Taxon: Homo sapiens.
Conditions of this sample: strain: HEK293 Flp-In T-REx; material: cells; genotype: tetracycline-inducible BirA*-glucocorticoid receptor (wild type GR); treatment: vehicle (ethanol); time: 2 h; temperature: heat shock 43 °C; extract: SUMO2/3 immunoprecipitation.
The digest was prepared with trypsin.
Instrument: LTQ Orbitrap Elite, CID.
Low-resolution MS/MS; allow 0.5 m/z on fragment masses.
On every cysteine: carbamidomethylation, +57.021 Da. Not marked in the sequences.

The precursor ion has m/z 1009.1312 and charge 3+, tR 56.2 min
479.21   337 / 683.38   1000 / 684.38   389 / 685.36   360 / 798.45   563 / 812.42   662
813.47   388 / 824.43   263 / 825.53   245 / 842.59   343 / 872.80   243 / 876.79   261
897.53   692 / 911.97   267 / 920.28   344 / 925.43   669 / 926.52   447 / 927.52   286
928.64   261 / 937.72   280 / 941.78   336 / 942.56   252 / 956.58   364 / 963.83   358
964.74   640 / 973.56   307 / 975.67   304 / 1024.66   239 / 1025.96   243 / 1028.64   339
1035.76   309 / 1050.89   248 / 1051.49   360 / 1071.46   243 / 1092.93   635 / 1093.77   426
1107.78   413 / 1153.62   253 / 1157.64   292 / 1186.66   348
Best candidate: LDLN[Deamidated]GNTLGEEGCEQLQEVLEGFNM[Oxidation]AK (65%); else LDLNGN[Deamidated]TLGEEGCEQLQEVLEGFNM[Oxidation]AK (15%); else another sequence or form (20%)
The site of the modification is ambiguous.
Measured neutral mass: 3024.372 Da
Assigned peaks for the leading candidate: 479.21 is y4, 683.38 is y6, 812.42 is y7, 925.43 is y8, 1024.66 is y9, 1153.62 is y10, 1092.93 is y19 2+, 842.59 is b8, 1028.64 is b10, 1157.64 is b11, 872.80 is b16 2+, 1050.89 is b19 2+, 1107.78 is b20 2+, 824.43 is b8-H2O, 684.38 is y6 M+1, 813.47 is y7 M+1, 926.52 is y8 M+1